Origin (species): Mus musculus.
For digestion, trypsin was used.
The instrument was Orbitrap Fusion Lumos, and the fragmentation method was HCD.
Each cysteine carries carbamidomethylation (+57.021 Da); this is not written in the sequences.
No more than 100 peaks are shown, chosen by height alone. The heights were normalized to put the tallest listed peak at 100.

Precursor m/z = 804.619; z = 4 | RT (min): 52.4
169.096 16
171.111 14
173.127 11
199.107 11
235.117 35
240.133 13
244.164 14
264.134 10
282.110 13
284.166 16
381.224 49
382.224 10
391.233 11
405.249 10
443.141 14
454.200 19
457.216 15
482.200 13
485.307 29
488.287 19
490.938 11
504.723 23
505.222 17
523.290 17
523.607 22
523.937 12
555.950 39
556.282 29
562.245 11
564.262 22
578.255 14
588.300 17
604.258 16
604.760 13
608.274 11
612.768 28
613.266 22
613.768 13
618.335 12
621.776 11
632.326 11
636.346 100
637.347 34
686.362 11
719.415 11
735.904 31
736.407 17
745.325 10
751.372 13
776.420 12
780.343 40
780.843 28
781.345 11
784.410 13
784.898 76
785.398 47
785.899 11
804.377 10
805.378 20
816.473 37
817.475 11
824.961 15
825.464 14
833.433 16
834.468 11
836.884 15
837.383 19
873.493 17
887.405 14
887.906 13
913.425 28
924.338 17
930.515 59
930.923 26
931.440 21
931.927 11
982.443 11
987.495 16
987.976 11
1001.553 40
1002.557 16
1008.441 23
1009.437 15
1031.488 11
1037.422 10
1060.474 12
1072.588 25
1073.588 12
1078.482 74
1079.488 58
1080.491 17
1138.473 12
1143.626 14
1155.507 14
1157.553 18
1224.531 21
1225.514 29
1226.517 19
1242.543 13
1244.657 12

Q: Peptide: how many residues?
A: It contains 30 residues.

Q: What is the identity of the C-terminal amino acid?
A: Lysine, symbol K.

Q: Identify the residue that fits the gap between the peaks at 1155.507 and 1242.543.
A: Difference 87.036, in line with serine (S) (residue mass 87.032).

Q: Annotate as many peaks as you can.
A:
381.224	y(3)
636.346	y(6)
751.372	y(7)
1078.482	y(10)
608.274	y(11) 2+
780.343	y(15) 2+
836.884	y(16) 2+
887.405	y(17) 2+
930.923	y(18) 2+
199.107	b(2)
1008.441	b(9)
504.723	b(9) 2+
1155.507	b(10)
578.255	b(10) 2+
1242.543	b(11)
621.776	b(11) 2+
618.335	y(6)-H2O
1060.474	y(10)-H2O
1138.473	b(10)-NH3
1224.531	b(11)-H2O
1225.514	b(11)-NH3
612.768	b(11)-H2O 2+
171.111	a(2)
443.141	internal PN[Deamidated]DD
382.224	y(3) isotope
505.222	b(9) 2+ isotope
613.266	b(11)-H2O 2+ isotope
613.768	b(11)-H2O 2+ 2nd isotope
637.347	y(6) isotope
780.843	y(15) 2+ isotope
781.345	y(15) 2+ 2nd isotope
837.383	y(16) 2+ isotope
887.906	y(17) 2+ isotope
1009.437	b(9) isotope
1079.488	y(10) isotope
1080.491	y(10) 2nd isotope
1226.517	b(11)-NH3 isotope

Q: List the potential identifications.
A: TPSELHNDNFSLSTIAEGSHPN[Deamidated]DDPSAPHK
ID confidence: confident

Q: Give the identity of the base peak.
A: You are looking at y(6) at m/z 636.346, which corresponds to the last 6 residues (PSAPHK), charge 1+.